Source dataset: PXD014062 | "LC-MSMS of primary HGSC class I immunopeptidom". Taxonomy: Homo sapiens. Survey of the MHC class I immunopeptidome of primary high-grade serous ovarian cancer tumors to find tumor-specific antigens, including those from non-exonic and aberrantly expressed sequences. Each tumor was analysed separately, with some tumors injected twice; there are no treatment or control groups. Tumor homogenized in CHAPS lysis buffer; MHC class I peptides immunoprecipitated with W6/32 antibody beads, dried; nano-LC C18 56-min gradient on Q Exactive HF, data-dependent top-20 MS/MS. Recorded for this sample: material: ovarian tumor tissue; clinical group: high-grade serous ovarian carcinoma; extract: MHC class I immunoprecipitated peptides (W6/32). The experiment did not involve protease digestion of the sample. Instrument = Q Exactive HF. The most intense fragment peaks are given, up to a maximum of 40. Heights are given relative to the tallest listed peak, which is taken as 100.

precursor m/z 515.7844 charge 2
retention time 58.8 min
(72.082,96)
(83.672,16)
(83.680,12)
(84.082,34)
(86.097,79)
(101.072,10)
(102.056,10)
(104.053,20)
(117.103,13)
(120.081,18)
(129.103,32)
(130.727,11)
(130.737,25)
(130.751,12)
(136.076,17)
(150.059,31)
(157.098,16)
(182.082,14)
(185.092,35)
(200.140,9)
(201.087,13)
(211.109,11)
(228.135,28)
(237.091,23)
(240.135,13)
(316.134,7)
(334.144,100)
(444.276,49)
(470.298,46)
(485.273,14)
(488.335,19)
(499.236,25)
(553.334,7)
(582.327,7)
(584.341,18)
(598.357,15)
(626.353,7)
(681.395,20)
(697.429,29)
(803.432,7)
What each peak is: 72.08 is Imm-V | 84.08 is Imm-K-NH3 | 86.10 is Imm-L/I | 101.07 is Imm-Q | 102.06 is Imm-E | 104.05 is Imm-M | 150.06 is y1 | 157.10 is int. PS-CO | 185.09 is int. PS | 200.14 is a2 | 211.11 is b2-NH3 | 228.14 is b2 | 237.09 is y2 | 316.13 is y3-H2O | 334.14 is y3 | 470.30 is int. KEVL | 485.27 is b4 | 584.34 is b5 | 697.43 is b6 | 803.43 is y7
Peptide candidates:
#1 VQKEVLPSM 0.99
Modifications: none
Mass error: +1.3 ppm
Matched intensity: 64%
Neutral mass: 1029.554 Da